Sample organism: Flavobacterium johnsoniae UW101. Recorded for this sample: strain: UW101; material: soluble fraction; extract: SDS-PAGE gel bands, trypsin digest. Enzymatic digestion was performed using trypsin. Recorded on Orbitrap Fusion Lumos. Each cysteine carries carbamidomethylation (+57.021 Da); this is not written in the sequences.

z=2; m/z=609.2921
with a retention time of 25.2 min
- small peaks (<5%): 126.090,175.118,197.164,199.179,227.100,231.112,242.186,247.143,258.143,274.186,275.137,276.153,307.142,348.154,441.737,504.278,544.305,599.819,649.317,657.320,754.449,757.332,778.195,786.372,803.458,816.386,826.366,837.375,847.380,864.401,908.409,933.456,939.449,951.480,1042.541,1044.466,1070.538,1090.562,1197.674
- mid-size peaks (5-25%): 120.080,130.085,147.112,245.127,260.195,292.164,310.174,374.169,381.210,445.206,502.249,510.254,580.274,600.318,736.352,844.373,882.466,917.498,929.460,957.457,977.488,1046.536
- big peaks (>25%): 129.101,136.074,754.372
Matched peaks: [(147.112, "y1"), (310.174, "y2"), (381.210, "y3"), (510.254, "y4"), (657.320, "y5"), (754.372, "y6"), (882.466, "y7"), (441.737, "y7(2+)"), (837.375, "b7"), (908.409, "b8"), (129.101, "y1-H2O"), (130.085, "y1-NH3"), (292.164, "y2-H2O"), (348.154, "int. FEA"), (374.169, "int. PFE"), (445.206, "int. PFEA"), (120.080, "immonium F"), (136.074, "immonium Y")]
Top candidate: GDYKPFEAYK
Conf.: 99%
Elemental formula: C58H80N12O17
Calculated monoisotopic mass: 1216.5764 Da
Error: -5.6 ppm
Matched intensity: 62%
Bond coverage: 7 of 9
Protein: Anaerobic ribonucleoside-triphosphate reductase (Fjoh_4058, A5FCK4)
Protein positions: 10-19
Precursor neutral mass: 1216.570 Da
Cleavage: one end was not made by the enzyme